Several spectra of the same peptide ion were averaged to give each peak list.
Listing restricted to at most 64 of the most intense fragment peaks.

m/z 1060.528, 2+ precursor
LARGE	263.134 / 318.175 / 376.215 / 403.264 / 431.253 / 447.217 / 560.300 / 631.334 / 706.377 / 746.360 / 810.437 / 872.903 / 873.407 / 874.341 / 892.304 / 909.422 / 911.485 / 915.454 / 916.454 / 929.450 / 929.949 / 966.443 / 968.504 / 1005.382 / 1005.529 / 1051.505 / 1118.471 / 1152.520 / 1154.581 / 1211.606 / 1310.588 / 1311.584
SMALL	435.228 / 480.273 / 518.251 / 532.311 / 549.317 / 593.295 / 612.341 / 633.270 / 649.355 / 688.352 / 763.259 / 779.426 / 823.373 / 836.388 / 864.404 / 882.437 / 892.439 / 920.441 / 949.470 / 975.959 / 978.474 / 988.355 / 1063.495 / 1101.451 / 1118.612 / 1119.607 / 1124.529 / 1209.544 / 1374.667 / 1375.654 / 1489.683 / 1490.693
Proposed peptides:
1) LGFLEADYGWGTPTHVLPF, secure
Mods: none | Cleavages seen: 14 of 18 | Order not fixed by the main ion series: L1-F3, P13-T14, P18-F19
Ion assignments: 263.134: y2, 318.175: b3, 376.215: y3, 403.264: a4, 431.253: b4, 435.228: int PTHV, 447.217: int GFLE, 532.311: a5, 560.300: b5, 612.341: y5, 631.334: b6, 746.360: b7, 810.437: y7, 823.373: b15++, 836.388: y15-H2O++, 872.903: b16++, 873.407: b16++ iso1, 909.422: b8, 911.485: y8, 920.441: b17-H2O++, 929.450: b17++, 929.949: b17++ iso1, 966.443: b9, 968.504: y9, 1051.505: p-H2O++, 1124.529: a10, 1152.520: b10, 1154.581: y10, 1209.544: b11, 1211.606: y11, 1310.588: b12, 1311.584: b12 iso1, 1374.667: y12, 1375.654: y12 iso1, 1489.683: y13, 1490.693: y13 iso1

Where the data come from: Sample organism: Zea mays. Frag. method: CID.